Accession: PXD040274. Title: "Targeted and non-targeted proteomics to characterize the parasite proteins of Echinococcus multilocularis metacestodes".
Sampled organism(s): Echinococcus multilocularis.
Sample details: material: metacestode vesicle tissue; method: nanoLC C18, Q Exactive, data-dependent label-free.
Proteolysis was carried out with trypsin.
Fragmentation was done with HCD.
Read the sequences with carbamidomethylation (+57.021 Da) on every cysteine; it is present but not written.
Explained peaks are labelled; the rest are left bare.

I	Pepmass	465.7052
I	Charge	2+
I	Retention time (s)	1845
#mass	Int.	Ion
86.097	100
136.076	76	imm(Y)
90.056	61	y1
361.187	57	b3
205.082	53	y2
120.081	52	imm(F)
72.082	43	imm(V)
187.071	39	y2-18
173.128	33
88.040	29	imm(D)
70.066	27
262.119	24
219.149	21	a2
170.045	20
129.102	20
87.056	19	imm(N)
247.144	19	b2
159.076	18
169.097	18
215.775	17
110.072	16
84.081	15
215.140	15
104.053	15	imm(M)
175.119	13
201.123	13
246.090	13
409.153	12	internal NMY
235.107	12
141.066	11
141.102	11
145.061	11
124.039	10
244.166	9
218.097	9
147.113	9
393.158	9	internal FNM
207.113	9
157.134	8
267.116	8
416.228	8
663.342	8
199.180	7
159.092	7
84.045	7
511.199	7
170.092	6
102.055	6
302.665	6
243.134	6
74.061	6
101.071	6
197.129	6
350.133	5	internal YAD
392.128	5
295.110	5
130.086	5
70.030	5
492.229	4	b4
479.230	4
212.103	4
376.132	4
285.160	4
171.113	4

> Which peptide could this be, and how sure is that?
VFNMYADA (99%)

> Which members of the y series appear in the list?
y1 and y2.

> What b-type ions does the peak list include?
b2, b3 and b4.

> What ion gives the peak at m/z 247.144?
m/z 247.144 is due to b2, that is, the first 2 residues (VF), charge 1+.

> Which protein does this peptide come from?
Ornithine aminotransferase (EmuJ_001032200, U6I0U1), residues 405 to 412.